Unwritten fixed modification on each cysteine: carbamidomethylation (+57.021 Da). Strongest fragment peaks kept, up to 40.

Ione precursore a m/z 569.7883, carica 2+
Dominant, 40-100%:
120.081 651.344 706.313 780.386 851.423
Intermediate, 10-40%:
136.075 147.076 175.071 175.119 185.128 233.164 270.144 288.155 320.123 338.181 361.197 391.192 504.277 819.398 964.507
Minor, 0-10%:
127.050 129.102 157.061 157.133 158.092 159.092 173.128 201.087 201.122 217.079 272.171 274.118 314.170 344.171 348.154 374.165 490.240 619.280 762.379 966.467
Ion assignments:
mz,ion
175.119,y1+
391.192,y3+
504.277,y4+
651.344,y5+
780.386,y6+
851.423,y7+
964.507,y8+
175.071,b2+
288.155,b3+
158.092,y1-NH3+
374.165,y3-NH3+
762.379,y6-H2O+
157.061,b2-H2O+
270.144,b3-H2O+
147.076,a2+
157.133,int LA-CO
173.128,int SL-CO
185.128,int LA
201.087,int AE
201.122,int SL
217.079,int SE
314.170,int LAE
348.154,int AEF
120.081,imm(F)
Top hit: SSLAEFISER
Confidence in the match: 0.99
Competing matches: none found
Modifications: none
Elemental formula: C49H79N13O18
Theoretical neutral mass: 1137.5666 Da
Precursor mass error: -4.0 ppm
Cleavages seen: 7 of 9
Precursor neutral mass: 1137.562 Da
Residues whose order the peaks leave open: S8-E9

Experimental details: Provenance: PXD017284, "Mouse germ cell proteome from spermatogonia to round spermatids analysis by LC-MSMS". Sample origin: Mus musculus. The sample: material: male germ cells; time: round spermatids; fraction: fraction 1. The digestion used trypsin. MS2 spectra: HCD, acquired on Q Exactive HF.